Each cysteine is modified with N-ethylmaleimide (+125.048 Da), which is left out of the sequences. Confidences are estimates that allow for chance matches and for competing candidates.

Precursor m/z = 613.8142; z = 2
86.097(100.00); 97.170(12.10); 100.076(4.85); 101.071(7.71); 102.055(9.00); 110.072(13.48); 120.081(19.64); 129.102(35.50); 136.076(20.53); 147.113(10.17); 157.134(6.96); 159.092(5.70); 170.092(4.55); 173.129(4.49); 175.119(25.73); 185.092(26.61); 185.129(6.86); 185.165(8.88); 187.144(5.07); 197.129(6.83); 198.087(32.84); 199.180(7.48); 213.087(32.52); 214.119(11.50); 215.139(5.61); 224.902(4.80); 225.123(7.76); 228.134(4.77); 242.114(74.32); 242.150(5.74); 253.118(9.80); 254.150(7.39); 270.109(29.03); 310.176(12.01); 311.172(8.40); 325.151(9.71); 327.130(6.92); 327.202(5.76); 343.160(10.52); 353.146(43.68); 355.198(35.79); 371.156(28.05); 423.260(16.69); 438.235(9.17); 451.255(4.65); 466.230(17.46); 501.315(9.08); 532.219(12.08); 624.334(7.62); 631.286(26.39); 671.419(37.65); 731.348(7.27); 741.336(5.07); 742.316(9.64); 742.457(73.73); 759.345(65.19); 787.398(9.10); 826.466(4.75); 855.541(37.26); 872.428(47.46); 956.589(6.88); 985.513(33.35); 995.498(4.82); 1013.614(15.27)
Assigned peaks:
y1 +R 175.12
y3 +CE 532.22
y4 +V 631.29
y5 +Q 759.35
y6 +L 872.43
y7 +L 985.51
b2 +[Delta:H(2)C(2)]-TN 242.11
b3 +L 355.20
y5-18 741.34
y5-17 742.32
b4-17 451.26
a1 100.08
a2 214.12
a3 327.20
imm L/I 86.10
imm Q 101.07
imm E 102.06
Match: [Delta:H(2)C(2)]-TNLLQVCER
Posterior probability: 0.80
Alternatives: none found

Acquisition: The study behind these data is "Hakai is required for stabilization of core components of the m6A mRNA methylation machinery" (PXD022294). The sample analysed here came from Drosophila melanogaster. Conditions of this sample: strain: S2R+; material: cells; genotype: control knockdown (lacZ dsRNA). The proteins underwent trypsin digestion. Acquisition details: instrument Q Exactive Plus, fragmentation HCD.